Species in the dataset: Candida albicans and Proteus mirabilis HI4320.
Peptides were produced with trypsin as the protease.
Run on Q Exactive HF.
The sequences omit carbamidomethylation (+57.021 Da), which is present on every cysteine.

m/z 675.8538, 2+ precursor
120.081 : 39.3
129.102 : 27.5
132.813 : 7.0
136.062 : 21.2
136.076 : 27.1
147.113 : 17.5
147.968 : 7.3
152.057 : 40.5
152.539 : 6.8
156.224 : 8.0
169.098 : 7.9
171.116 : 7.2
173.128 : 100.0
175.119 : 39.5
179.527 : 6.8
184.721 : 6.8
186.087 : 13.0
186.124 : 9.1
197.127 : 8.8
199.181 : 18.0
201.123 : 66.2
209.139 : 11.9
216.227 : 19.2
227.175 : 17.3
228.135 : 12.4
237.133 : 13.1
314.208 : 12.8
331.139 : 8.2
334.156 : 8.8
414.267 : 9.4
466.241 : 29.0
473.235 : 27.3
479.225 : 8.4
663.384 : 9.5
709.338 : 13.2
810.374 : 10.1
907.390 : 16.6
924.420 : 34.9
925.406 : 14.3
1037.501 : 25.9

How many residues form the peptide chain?
Peptide length = 11 residues.

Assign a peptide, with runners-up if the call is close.
* SIILNTQDYQR (confidence 99%)

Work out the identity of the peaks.
- 136.076: imm Y
- 173.128: a2
- 175.119: y1
- 199.181: internal II-28
- 201.123: b2
- 227.175: internal II
- 228.135: internal LN
- 314.208: b3
- 466.241: y3
- 810.374: y6
- 907.390: y7-17
- 924.420: y7
- 1037.501: y8

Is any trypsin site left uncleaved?
Missed cleavages: none.